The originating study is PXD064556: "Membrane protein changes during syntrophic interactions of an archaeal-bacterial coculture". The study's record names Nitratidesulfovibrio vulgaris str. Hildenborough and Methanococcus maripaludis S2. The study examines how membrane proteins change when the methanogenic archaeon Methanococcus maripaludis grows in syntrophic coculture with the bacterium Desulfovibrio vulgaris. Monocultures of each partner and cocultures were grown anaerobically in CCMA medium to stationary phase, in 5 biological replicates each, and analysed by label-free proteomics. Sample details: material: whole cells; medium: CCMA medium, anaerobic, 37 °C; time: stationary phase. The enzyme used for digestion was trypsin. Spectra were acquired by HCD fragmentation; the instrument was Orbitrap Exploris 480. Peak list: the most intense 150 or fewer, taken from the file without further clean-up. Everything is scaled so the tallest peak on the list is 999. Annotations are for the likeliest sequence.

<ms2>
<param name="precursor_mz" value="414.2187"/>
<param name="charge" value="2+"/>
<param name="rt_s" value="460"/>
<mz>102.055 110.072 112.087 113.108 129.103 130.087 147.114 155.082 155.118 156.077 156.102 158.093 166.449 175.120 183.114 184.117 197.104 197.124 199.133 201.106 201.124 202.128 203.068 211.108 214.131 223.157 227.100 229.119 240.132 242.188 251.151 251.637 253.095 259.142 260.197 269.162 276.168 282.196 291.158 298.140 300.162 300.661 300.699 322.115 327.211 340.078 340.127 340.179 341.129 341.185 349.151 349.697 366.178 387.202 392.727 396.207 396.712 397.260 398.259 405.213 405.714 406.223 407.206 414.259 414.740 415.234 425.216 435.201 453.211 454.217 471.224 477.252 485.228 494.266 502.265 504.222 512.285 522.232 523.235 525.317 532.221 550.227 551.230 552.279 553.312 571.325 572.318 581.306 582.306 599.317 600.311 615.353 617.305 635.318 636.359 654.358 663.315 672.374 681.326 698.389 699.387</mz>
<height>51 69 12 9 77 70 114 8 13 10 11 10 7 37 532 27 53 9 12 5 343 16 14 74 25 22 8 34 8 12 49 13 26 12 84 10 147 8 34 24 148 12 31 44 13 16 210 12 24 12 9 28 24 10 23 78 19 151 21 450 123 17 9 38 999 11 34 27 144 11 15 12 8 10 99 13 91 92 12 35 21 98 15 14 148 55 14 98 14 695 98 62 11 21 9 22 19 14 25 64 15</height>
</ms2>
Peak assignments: 102.06 (a1), 110.07 (Imm-H), 129.10 (y1-H2O), 130.09 (y1-NH3), 147.11 (y1), 201.12 (a2), 202.13 (a2 13C), 203.07 (int SD), 211.11 (b2-H2O), 223.16 (int HL-CO), 229.12 (b2), 242.19 (y2-H2O), 251.15 (int HL), 253.10 (int DH), 260.20 (y2), 291.16 (y5-H2O++), 298.14 (b3-H2O), 300.16 (y5++), 300.66 (y5++ 13C), 322.12 (int SDH-H2O), 340.13 (int SDH), 341.13 (int SDH 13C), 341.19 (y6-NH3++), 349.70 (y6++), 366.18 (int DHL), 397.26 (y3), 398.26 (y3 13C), 405.21 (precursor-H2O++), 405.71 (precursor-H2O++ 13C), 453.21 (int SDHL), 454.22 (int SDHL 13C), 512.29 (y4), 550.23 (b5-H2O), 551.23 (b5-H2O 13C), 581.31 (y5-H2O), 582.31 (y5-H2O 13C), 599.32 (y5), 663.32 (b6-H2O), 681.33 (b6), 698.39 (y6), 699.39 (y6 13C)
Potential peptides:
* EVSDHLK	near certain
Modified residues: none | Formula: C35H58N10O13 | Theoretical neutral mass: 826.4185 Da | Bonds covered: 6 of 6 | Protein: Ferrous iron transport protein B (feoB, Q728N2) | Position in protein: 241-247 | Species: Nitratidesulfovibrio vulgaris | Neutral mass: 826.423 Da